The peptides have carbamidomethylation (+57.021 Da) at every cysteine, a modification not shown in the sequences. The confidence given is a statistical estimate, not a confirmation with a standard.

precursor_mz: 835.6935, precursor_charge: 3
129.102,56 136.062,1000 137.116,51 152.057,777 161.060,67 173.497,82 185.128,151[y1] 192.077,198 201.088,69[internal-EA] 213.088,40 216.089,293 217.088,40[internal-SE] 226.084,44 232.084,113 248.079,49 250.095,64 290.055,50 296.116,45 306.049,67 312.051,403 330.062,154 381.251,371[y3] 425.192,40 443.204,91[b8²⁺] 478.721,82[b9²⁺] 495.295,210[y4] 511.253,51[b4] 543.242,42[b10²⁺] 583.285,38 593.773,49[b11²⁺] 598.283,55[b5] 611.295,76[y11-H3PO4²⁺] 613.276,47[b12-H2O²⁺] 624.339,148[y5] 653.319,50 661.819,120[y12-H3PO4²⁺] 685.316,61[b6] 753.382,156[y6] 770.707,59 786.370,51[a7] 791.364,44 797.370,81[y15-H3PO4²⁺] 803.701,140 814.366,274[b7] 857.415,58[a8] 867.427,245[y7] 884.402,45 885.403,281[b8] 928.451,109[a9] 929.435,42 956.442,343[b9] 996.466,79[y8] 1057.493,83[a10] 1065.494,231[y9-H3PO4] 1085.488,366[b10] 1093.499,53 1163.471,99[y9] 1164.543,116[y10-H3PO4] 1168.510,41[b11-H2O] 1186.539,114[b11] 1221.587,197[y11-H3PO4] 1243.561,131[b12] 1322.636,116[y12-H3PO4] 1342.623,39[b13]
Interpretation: SR[+10.0083]EQSSEAAETGVS[+79.9663]ENEENPVR[+10.0083] (high, 99%)
Calculated mass: 2504.0567 Da
Intensity explained: 55%
Cleavages seen: 17 of 21
Protein match: Sister chromatid cohesion protein PDS5 homolog A (PDS5A, Q29RF7)
Residues whose order the peaks leave open: S1-Q4, P20-V21

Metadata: The sample comes from Homo sapiens. Mass spectrometer: Orbitrap Fusion.